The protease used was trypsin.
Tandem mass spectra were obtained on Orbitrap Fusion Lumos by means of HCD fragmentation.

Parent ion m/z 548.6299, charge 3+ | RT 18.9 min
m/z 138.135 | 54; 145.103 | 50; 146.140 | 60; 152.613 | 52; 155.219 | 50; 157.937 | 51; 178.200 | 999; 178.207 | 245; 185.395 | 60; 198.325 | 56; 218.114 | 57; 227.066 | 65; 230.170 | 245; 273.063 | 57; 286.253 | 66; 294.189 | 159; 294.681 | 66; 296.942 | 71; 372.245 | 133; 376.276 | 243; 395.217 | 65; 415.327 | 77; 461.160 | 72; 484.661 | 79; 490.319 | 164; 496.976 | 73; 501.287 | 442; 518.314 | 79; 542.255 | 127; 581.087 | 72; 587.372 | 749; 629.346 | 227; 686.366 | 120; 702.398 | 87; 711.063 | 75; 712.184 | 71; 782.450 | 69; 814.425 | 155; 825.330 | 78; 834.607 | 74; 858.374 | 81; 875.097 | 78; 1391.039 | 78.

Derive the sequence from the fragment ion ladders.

With a charge of 3+, the precursor at m/z 548.6299 amounts to 1642.868 Da as a neutral molecule.

y series | from C-terminus | start H2O + H+ (19.018):
y1 376.276: +357.258 = K(+229.16)
y2 490.319: +114.043 = N
y3 587.372: +97.053 = P
y4 702.398: +115.026 = D
Last y ion to whole peptide (MH+): 941.48 = a gap (residues unknown)

The b ions, taken from the N-terminus, build up from a proton (1.007):
b2 372.245: +371.238 = a mass that would fit A + A, after taking off the terminal +229.16
b3 501.287: +129.042 = E
b4 629.346: +128.059 = Q
b5 686.366: +57.020 = G
b6 814.425: +128.059 = Q

Joining the ladders at b 814.425 and y 702.398: 128.06 = Q

The steps fix <371.238>EQGQQDPNK(tmt), where a mass stands for residues that they leave open.

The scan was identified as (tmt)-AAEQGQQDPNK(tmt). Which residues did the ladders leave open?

(tmt)-AA weighs 371.237, for the gap of 371.238.
The peptide's calculated mass is 1642.868 Da.

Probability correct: 99%
Interpreted peaks:
230.170 → whole tag
294.189 → y3²⁺
372.245 → b2
376.276 → y1
490.319 → y2
501.287 → b3
587.372 → y3
629.346 → b4
686.366 → b5
702.398 → y4
814.425 → b6